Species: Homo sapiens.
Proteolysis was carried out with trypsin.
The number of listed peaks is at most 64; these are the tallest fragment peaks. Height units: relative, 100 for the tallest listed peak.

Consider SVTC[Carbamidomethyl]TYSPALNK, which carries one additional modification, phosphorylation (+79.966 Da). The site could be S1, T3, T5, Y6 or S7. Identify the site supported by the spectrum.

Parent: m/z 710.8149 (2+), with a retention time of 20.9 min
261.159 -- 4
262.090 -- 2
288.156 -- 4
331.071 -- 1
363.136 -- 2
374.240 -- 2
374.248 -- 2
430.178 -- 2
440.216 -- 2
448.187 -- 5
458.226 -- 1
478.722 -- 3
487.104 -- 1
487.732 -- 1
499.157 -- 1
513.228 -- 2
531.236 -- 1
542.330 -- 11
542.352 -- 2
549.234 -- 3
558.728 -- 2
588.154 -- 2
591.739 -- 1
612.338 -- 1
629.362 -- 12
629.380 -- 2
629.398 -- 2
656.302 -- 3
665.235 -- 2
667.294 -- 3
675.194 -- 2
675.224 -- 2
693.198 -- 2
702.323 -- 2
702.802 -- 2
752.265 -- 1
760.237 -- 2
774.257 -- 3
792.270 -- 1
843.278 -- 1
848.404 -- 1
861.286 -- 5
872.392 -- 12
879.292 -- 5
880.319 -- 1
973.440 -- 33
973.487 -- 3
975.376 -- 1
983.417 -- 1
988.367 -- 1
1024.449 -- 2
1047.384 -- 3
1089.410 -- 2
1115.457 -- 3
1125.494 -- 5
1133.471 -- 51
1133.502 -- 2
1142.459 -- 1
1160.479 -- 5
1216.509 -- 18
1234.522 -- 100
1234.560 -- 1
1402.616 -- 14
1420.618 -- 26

Agreement with b5 at 549.234 and y7 at 872.392 is found for Y6 but not for T5. Y6, not S7, is consistent with y6 at 629.362 and b6 at 792.270. When tested against y7 at 872.392, y8 at 973.440 and y9 at 1133.471, the placement at Y6 holds and the placement at T3 does not. The modified residue is Y6: SVTC[Carbamidomethyl]TY[Phospho]SPALNK.

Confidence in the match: 0.99
Peak labels: {"y2": 261.159, "y3": 374.240, "y5": 542.330, "y6": 629.362, "y7": 872.392, "y8": 973.440, "y9": 1133.471, "y10": 1234.522, "y11++": 667.294, "b3": 288.156, "b4": 448.187, "b5": 549.234, "b6": 792.270, "b7": 879.292, "b9": 1047.384, "b10": 1160.479, "y6-NH3": 612.338, "y9-H2O": 1115.457, "y9-NH3++": 558.728, "y10-H2O": 1216.509, "b4-H2O": 430.178, "b6-H2O": 774.257, "b7-H2O": 861.286, "b10-H2O": 1142.459, "precursor": 1420.618, "internal Y[Phospho]S": 331.071, "internal TC[Carbamidomethyl]T": 363.136, "internal Y[Phospho]SPA": 499.157}